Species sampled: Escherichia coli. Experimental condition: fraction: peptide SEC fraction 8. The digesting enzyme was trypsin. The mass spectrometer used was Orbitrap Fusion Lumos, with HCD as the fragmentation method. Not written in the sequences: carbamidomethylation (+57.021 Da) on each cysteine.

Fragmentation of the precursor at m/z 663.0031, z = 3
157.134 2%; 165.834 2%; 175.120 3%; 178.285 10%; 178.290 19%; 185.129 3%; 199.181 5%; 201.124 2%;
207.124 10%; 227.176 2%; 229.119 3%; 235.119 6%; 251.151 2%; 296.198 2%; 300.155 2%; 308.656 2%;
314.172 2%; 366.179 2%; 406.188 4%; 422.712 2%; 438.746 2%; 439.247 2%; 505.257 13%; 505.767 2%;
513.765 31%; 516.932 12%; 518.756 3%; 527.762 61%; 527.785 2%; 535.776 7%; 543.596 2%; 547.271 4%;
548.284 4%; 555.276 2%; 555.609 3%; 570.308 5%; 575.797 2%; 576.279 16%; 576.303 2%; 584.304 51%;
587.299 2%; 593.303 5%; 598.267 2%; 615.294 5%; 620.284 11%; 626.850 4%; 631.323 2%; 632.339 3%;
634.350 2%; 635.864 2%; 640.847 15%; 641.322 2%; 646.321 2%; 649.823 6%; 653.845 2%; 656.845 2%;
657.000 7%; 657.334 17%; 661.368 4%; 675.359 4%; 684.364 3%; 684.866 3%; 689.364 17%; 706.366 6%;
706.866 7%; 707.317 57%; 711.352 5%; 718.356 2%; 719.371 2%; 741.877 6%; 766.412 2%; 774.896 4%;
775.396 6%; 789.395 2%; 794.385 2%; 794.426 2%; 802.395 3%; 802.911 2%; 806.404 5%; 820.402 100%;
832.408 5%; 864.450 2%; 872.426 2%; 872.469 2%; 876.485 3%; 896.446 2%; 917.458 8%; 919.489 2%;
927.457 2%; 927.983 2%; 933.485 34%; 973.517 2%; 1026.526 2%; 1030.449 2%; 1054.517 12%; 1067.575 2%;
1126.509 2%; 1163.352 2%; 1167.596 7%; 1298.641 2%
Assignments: 175.120 is y_1 +R | 406.188 is y_3 +CA | 505.257 is y_4 +V | 620.284 is y_5 +D | 707.317 is y_6 +S | 933.485 is y_8 +LL | 535.776 is y_9^2 +H | 1298.641 is y_11 +MP | 649.823 is y_11^2 | 706.366 is y_12^2 +L | 774.896 is y_13^2 +H | 832.408 is y_14^2 +D | 555.276 is y_14^3 | 576.279 is b_5 | 689.364 is b_6 +L | 820.402 is b_7 +M | 917.458 is b_8 +P | 1054.517 is b_9 +H | 527.762 is b_9^2 | 1167.596 is b_10 +L | 584.304 is b_10^2 | 640.847 is b_11^2 +L | 684.364 is b_12^2 +S | 741.877 is b_13^2 +D | 802.395 is b_7-H2O | 518.756 is b_9-H2O^2 | 575.797 is b_10-NH3^2 | 632.339 is b_11-NH3^2 | 675.359 is b_12-H2O^2 | 296.198 is a_3 | 548.284 is a_5 | 661.368 is a_6 | 1026.526 is a_9 | 657.000 is p-H2O^3 | 657.334 is p-NH3^3 | 199.181 is int. LL-CO | 201.124 is int. LS | 207.124 is int. PH-CO | 227.176 is int. LL | 229.119 is int. LD | 235.119 is int. PH | 251.151 is int. HL | 366.179 is int. LDH | 576.303 is b_10-NH3^2 M+1 | 684.866 is b_12^2 M+1 | 706.866 is y_12^2 M+1 | 775.396 is y_13^2 M+1
Candidates: {"(-17.03)-QVLDHLMPHLLSDVCAR": 0.99}
Modified residues: cyclisation to pyroglutamate on the N-terminus | Molecular formula: C86H139N25O25S2 | Precursor mass error: +3.0 ppm | Intensity explained: 75% | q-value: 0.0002 | Source protein: Bifunctional glutamine synthetase adenylyltransferase/adenylyl-removing enzyme (glnE, Q8XBM3) | Protein's organism: Escherichia coli | Neutral mass: 1985.987 Da